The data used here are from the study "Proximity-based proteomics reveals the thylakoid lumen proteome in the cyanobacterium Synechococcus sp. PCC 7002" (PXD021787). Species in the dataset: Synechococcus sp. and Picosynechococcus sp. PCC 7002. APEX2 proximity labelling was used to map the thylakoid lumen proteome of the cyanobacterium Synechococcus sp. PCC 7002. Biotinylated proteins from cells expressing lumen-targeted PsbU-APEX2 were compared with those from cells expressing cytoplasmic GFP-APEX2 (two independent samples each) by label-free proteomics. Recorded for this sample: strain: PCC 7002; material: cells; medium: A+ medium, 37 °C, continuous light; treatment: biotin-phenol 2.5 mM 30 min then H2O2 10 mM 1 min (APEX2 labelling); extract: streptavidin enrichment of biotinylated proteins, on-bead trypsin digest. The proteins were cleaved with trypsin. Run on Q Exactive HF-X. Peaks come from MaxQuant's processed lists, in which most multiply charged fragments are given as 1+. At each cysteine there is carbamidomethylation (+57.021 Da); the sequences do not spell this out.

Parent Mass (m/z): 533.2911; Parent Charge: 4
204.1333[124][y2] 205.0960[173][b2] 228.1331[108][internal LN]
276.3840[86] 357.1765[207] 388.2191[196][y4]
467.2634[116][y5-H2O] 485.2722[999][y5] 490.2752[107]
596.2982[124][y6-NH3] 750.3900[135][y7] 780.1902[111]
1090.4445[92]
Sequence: FGIGHSIKEILNAHQPPSGK, 0.90
Modified residues: none
Calculated monoisotopic mass: 2129.1382 Da
Explained intensity: 77%
Bond coverage: 5 of 19
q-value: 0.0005
Observed mass: 2129.135 Da
Residues the ladder does not order: F1-G2, I3-A13, H14-Q15, P17-S18, G19-K20